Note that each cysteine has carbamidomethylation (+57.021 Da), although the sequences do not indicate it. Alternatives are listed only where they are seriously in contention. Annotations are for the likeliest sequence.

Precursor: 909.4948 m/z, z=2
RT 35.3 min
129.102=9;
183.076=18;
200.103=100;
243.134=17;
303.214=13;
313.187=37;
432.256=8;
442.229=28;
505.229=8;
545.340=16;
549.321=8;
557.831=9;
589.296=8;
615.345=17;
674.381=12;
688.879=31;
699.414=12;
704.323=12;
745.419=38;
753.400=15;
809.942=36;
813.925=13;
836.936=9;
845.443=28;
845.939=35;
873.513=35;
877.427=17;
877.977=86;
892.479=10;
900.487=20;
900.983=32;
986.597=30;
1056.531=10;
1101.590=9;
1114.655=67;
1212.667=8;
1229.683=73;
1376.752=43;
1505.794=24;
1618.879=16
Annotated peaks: 303.214 is y2 +RK; 432.256 is y3 +E; 545.340 is y4 +I; 674.381 is y5 +E; 745.419 is y6 +A; 873.513 is y7 +K; 986.597 is y8 +I; 1114.655 is y9 +Q; 557.831 is y9²⁺; 1229.683 is y10 +N[+0.9840]; 615.345 is y10²⁺; 1376.752 is y11 +F; 688.879 is y11²⁺; 1505.794 is y12 +E; 753.400 is y12²⁺; 1618.879 is y13 +L; 809.942 is y13²⁺; 200.103 is b2 +AQ; 313.187 is b3 +L; 442.229 is b4 +E; 589.296 is b5 +F; 704.323 is b6 +N[+0.9840]; 129.102 is y1-H2O; 549.321 is y9-NH3²⁺; 1212.667 is y10-NH3; 183.076 is b2-NH3; 1056.531 is b9-NH3; 900.487 is precursor-H2O²⁺; 900.983 is precursor-NH3²⁺; 243.134 is internal LE; 505.229 is internal LEFN[+0.9840]
Putative peptide: AQLEFN[+0.9840]QIKAEIERK (99%)
Molecular formula: C80H132N22O26 | Calculated mass: 1816.9683 Da | Precursor error: +3.7 ppm | Bonds covered: 12 of 14 | Precursor neutral mass: 1816.975 Da | Stretches of unproven order: A1-Q2, R14-K15

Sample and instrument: Source organism: Homo sapiens. Conditions of this sample: material: right atrium biopsy; clinical group: mitral valve regurgitation; fraction: 8. Protein cleavage by trypsin. The spectra come from Q Exactive, and fragmentation was by HCD.